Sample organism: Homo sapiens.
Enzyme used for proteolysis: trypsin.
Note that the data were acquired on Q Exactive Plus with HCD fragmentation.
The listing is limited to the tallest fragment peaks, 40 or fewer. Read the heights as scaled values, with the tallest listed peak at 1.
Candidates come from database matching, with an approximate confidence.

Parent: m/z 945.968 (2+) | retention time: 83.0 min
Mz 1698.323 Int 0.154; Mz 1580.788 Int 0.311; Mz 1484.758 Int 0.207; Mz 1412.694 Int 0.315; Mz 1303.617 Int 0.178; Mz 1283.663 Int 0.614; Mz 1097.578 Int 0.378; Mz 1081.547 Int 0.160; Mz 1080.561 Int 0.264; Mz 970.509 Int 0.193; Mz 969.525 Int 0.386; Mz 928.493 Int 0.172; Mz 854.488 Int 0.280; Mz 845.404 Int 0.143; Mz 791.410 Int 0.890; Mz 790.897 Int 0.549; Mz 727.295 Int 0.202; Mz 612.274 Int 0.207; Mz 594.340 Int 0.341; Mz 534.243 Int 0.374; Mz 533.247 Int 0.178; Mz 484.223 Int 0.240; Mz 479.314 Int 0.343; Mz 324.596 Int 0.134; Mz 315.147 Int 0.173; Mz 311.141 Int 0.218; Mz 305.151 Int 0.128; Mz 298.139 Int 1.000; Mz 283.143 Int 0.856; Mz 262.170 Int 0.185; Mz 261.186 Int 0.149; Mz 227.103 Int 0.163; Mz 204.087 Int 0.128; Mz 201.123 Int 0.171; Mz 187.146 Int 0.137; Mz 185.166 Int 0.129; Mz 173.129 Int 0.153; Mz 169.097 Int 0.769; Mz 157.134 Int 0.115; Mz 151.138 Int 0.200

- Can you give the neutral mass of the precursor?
  The value is 1889.921 Da, the product of (m/z − 1.00728) and 2.

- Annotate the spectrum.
  151.138,y1 +K[+4.0251]
479.314,y4 +SLQ
594.340,y5 +D
854.488,y7 +FL
969.525,y8 +D
1097.578,y9 +Q
1283.663,y10 +W
1412.694,y11 +E
1580.788,y13 +PA
790.897,y13²⁺
311.141,b2 +FY
261.186,y2-H2O
262.170,y2-NH3
1080.561,y9-NH3
283.143,a2
169.097,int(PA)
173.129,int(SL-CO)
201.123,int(SL)
298.139,int(PAE)
315.147,int(WQ)
484.223,int(PAEW)
612.274,int(PAEWQ)

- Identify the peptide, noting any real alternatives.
  FYPAEWQDFLDSLQK[+4.0251] (confidence 0.99)